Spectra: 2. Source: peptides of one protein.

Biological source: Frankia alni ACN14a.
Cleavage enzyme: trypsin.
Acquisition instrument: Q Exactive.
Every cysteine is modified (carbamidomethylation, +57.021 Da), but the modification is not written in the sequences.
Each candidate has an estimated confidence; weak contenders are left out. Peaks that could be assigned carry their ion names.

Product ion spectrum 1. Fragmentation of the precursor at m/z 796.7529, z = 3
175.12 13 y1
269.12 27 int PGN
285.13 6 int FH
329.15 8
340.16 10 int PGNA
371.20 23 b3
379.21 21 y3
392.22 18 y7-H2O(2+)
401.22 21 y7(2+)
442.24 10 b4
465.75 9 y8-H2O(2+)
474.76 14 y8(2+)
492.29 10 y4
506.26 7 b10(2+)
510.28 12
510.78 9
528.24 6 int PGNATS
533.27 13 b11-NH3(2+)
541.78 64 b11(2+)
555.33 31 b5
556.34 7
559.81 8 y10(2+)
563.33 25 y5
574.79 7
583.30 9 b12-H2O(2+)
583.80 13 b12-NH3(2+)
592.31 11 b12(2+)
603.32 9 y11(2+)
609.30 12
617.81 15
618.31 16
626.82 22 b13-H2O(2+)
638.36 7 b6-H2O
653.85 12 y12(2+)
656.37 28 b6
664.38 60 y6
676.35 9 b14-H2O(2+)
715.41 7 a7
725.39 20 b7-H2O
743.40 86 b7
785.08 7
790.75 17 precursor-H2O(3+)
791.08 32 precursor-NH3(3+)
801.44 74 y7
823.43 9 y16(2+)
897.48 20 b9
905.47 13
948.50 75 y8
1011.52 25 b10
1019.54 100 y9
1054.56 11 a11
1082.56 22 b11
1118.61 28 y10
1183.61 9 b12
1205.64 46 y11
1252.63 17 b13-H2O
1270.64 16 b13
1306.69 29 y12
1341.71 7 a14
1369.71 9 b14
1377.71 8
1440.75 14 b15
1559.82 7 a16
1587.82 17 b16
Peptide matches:
* RVDAITSPGNATSVAFHTAIGFR - high, 99%

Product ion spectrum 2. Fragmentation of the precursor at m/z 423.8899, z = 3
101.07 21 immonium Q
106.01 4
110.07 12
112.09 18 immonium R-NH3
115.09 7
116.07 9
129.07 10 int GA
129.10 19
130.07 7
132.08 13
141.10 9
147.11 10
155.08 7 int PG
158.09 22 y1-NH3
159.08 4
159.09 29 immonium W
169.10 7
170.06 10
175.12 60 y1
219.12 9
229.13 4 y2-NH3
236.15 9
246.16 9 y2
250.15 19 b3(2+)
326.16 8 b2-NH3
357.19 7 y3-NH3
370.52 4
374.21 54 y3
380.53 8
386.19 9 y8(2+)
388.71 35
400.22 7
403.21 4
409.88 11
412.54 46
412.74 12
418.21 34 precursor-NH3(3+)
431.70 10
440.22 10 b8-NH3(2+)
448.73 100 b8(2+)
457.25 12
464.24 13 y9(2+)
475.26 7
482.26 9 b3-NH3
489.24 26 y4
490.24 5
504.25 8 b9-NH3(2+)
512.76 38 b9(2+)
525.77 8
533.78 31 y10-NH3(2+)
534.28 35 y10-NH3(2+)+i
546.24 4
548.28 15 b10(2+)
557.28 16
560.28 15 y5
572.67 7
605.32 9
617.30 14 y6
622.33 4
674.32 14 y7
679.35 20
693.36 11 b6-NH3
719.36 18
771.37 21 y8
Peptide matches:
* WRRPGGADQAR - high, 99%

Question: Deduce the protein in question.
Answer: N-acetyltransferase domain-containing protein (FRAAL3741, Q0RJC8).

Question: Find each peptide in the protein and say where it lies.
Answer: WRRPGGADQAR (3-13), RVDAITSPGNATSVAFHTAIGFR (111-133).

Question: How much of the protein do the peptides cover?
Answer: They account for 34 of the protein's 175 residues (19%).